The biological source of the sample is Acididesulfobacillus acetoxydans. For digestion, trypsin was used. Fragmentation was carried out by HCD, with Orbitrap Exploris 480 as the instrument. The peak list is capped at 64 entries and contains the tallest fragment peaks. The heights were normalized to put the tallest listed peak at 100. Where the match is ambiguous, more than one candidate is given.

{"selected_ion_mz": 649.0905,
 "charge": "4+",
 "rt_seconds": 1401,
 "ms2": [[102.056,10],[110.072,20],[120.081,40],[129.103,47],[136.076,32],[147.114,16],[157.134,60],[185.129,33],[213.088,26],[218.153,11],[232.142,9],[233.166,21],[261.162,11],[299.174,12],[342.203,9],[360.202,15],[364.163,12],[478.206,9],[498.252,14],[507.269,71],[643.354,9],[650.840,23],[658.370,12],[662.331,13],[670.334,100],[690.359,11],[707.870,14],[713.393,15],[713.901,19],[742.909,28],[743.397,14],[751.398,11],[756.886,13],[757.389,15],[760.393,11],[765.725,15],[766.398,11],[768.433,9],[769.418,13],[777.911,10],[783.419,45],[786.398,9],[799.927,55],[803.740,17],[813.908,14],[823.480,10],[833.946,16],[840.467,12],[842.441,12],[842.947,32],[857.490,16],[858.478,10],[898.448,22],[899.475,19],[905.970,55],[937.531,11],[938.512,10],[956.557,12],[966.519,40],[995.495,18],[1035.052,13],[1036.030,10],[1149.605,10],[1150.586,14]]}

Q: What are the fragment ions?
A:
232.142 y2 +GR
360.202 y3 +Q
507.269 y4 +F
670.334 y5 +Y
783.419 y6 +I
898.448 y7 +D
995.495 y8 +P
498.252 y8++
966.519 y17++
1035.052 y18++ +H
690.359 y18+++
765.725 y20+++ +PE
803.740 y21+++ +N
185.129 b2 +AL
299.174 b3 +N
662.331 b6 +PEH
643.354 b12++
742.909 b14++ +AQ
799.927 b15++ +N
905.970 b17++ +PD
766.398 y6-NH3
157.134 a2
213.088 int PD
364.163 int PEH
478.206 int NPEH
102.056 imm(E)
110.072 imm(H)
120.081 imm(F)
136.076 imm(Y)

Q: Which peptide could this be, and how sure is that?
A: ALNPEHPVLRGTAQNPDIYFQGR
How sure: 99%
Other candidates: n/a

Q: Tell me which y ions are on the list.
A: y2, y3, y4, y5, y6, y7, y8, y17, y18, y20 and y21.

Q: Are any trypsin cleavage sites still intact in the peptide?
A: It contains 1, located after R10.